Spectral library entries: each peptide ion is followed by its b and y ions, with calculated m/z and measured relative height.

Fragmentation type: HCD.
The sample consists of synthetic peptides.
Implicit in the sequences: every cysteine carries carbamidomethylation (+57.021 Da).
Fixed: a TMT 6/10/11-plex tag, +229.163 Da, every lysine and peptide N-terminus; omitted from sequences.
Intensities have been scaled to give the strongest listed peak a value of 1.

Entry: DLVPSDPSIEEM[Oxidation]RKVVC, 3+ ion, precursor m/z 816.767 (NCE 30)
179.048[0.123] [y1+]
278.117[0.031] [y2+]
345.197[0.261] [b1+]
445.776[0.031] [y5++]
458.281[0.385] [b2+]
519.294[0.077] [y6++]
557.350[0.738] [b3+]
583.815[0.062] [y7++]
734.443[0.031] [y4+]
741.434[0.031] [b5+]
796.921[1.000] [y11++]
856.461[0.846] [b6+]
946.476[0.123] [y14++]
1040.546[0.015] [b8+]
1052.553[0.015] [y16++]

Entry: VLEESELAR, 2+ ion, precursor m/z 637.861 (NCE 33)
175.119[0.870] [y1+]
246.156[0.060] [y2+]
329.239[0.620] [b1+]
359.240[0.410] [y3+]
442.323[0.250] [b2+]
488.283[0.050] [y4+]
571.365[0.330] [b3+]
575.315[0.400] [y5+]
700.408[0.410] [b4+]
704.357[0.260] [y6+]
787.440[0.220] [b5+]
833.400[0.240] [y7+]
916.482[1.000] [b6+]
946.484[0.780] [y8+]
1029.567[0.360] [b7+]
1100.604[0.380] [b8+]

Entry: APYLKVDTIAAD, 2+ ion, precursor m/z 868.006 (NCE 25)
301.207[0.460] [b1+]
490.251[0.010] [y5+]
561.323[0.010] [b3+]
565.871[0.090] [b6++]
623.384[1.000] [b7++]
673.908[0.190] [b8++]
674.407[0.100] [b4+]
717.906[0.120] [y11++]
730.450[0.730] [b9++]
765.968[0.820] [b10++]
801.487[0.920] [b11++]
1031.665[0.010] [b5+]
1061.604[0.030] [y8+]
1130.734[0.010] [b6+]
1174.688[0.010] [y9+]
1245.761[0.020] [b7+]
1434.804[0.180] [y11+]

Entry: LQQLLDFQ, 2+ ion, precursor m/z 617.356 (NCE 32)
147.076[0.670] [y1+]
294.145[0.350] [y2+]
343.254[0.070] [b1+]
409.172[0.040] [y3+]
471.313[0.160] [b2+]
599.371[0.520] [b3+]
712.456[0.520] [b4+]
825.540[0.310] [b5+]
940.567[1.000] [b6+]
1087.635[0.150] [b7+]

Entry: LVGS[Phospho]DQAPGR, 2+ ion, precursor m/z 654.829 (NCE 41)
175.119[0.970] [y1+]
232.140[0.080] [y2+]
329.193[0.680] [y3+]
343.254[1.000] [b1+]
400.230[0.310] [y4+]
442.323[0.450] [b2+]
499.344[0.140] [b3+]
528.289[0.990] [y5+]
643.316[0.060] [y6+]

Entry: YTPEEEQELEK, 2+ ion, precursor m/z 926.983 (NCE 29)
376.276[0.447] [y1+]
393.234[0.579] [b1+]
494.281[1.000] [b2+]
505.318[0.184] [y2+]
618.402[0.211] [y3+]
680.346[0.079] [y9++]
720.377[0.132] [b4+]
730.870[0.184] [y10++]
747.445[0.079] [y4+]
849.419[0.211] [b5+]
875.504[0.184] [y5+]
978.462[0.158] [b6+]
1004.546[0.158] [y6+]
1106.520[0.053] [b7+]
1133.589[0.158] [y7+]
1235.563[0.132] [b8+]
1262.631[0.053] [y8+]
1348.647[0.079] [b9+]
1359.684[0.763] [y9+]
1460.732[0.342] [y10+]
1477.690[0.211] [b10+]

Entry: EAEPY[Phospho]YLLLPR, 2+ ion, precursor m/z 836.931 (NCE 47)
175.119[0.500] [y1+]
272.172[0.700] [y2+]
359.213[0.790] [b1+]
385.256[0.180] [y3+]
430.250[0.470] [b2+]
498.340[0.110] [y4+]
559.292[1.000] [b3+]
611.424[0.050] [y5+]
656.345[0.100] [b4+]
774.487[0.030] [y6+]
899.375[0.220] [b5+]
1062.438[0.080] [b6+]
1114.570[0.070] [y8+]
1175.522[0.010] [b7+]

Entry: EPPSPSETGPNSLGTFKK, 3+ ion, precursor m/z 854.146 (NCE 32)
359.213[1.000] [b1+]
376.276[0.091] [y1+]
456.266[0.091] [b2+]
519.839[0.136] [y5++]
619.897[0.045] [y7++]
640.350[0.136] [b4+]
725.445[0.136] [y9++]
753.956[0.091] [y10++]
804.480[0.091] [y11++]
953.478[0.045] [b7+]
961.043[0.091] [y14++]
1038.671[0.091] [y5+]
1053.086[0.045] [y16++]
1101.612[0.364] [y17++]

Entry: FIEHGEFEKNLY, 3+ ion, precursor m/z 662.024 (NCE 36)
182.081[0.010] [y1+]
377.239[0.130] [b1+]
378.716[0.420] [b4++]
407.226[0.350] [b5++]
471.748[0.460] [b6++]
490.323[0.180] [b2+]
545.282[0.110] [b7++]
609.803[0.100] [b8++]
619.365[1.000] [b3+]
683.354[0.020] [y9++]
756.424[0.120] [b4+]
766.466[0.140] [y4+]
788.432[0.030] [b9++]
813.446[0.040] [b5+]
845.454[0.050] [b10++]
895.509[0.110] [y5+]
942.488[0.050] [b6+]
1042.577[0.130] [y6+]
1089.557[0.010] [b7+]
1171.620[0.050] [y7+]
1218.599[0.020] [b8+]
1228.641[0.100] [y8+]

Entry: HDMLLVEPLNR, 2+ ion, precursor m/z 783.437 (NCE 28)
175.119[0.333] [y1+]
367.229[0.333] [b1+]
482.256[0.778] [b2+]
499.299[1.000] [y4+]
613.297[0.222] [b3+]
628.341[0.111] [y5+]
726.381[0.222] [b4+]
727.410[0.222] [y6+]
839.465[0.222] [b5+]
840.494[0.333] [y7+]
938.533[0.222] [b6+]
953.578[0.111] [y8+]
1067.576[0.667] [b7+]
1084.618[0.444] [y9+]
1199.645[0.333] [y10+]

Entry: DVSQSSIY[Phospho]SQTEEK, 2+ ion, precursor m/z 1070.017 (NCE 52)
345.197[1.000] [b1+]
376.276[0.110] [y1+]
444.266[0.190] [b2+]
505.318[0.050] [y2+]
531.298[0.170] [b3+]
634.361[0.010] [y3+]
659.356[0.100] [b4+]
735.409[0.010] [y4+]
746.388[0.070] [b5+]
833.420[0.030] [b6+]
946.504[0.010] [b7+]

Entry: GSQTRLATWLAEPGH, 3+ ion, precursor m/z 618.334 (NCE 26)
156.077[0.280] [y1+]
213.098[0.040] [y2+]
310.151[0.550] [y3+]
439.194[0.020] [y4+]
510.231[0.020] [y5+]
522.804[0.010] [b8++]
603.330[0.050] [b4+]
615.843[0.050] [b9++]
672.385[0.100] [b10++]
707.904[0.160] [b11++]
759.431[0.020] [b5+]
772.425[1.000] [b12++]
820.952[0.020] [b13++]
849.462[0.310] [b14++]